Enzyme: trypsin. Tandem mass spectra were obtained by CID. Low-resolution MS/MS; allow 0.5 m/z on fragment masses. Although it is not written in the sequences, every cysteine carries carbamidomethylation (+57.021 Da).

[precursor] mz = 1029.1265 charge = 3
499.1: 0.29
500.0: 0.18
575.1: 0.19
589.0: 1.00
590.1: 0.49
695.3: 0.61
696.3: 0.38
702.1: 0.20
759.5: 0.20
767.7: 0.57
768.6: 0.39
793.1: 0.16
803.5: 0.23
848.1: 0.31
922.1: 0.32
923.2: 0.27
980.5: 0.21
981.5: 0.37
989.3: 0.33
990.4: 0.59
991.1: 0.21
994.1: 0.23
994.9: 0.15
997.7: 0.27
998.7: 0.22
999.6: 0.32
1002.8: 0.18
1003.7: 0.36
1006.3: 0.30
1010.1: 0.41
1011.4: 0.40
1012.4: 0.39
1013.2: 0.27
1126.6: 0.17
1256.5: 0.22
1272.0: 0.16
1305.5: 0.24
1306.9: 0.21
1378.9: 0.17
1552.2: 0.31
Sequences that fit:
- SSGVNVQYYEHESAPTGTCAVCIVDGER	strong
Molecular formula: C128H197N37O48S2 | Precursor mass error: +0.8 ppm | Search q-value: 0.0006 | Observed mass: 3084.358 Da | Order not shown by the fragments: S1-V6, Q7-S13, P15-I23, D25-R28
Peak identities:
499.1: 0.29 "n/a"
500.0: 0.18 "n/a"
575.1: 0.19 "y5"
589.0: 1.00 "n/a"
590.1: 0.49 "n/a"
695.3: 0.61 "n/a"
696.3: 0.38 "n/a"
702.1: 0.20 "n/a"
759.5: 0.20 "n/a"
767.7: 0.57 "y14²⁺"
768.6: 0.39 "n/a"
793.1: 0.16 "n/a"
803.5: 0.23 "y15²⁺"
848.1: 0.31 "y7 or y22³⁺"
922.1: 0.32 "n/a"
923.2: 0.27 "n/a"
980.5: 0.21 "n/a"
981.5: 0.37 "b9-NH3"
989.3: 0.33 "n/a"
990.4: 0.59 "n/a"
991.1: 0.21 "n/a"
994.1: 0.23 "n/a"
994.9: 0.15 "n/a"
997.7: 0.27 "n/a"
998.7: 0.22 "n/a"
999.6: 0.32 "n/a"
1002.8: 0.18 "n/a"
1003.7: 0.36 "n/a"
1006.3: 0.30 "n/a"
1010.1: 0.41 "n/a"
1011.4: 0.40 "n/a"
1012.4: 0.39 "n/a"
1013.2: 0.27 "n/a"
1126.6: 0.17 "n/a"
1256.5: 0.22 "b23²⁺"
1272.0: 0.16 "y22²⁺"
1305.5: 0.24 "b24²⁺"
1306.9: 0.21 "n/a"
1378.9: 0.17 "n/a"
1552.2: 0.31 "n/a"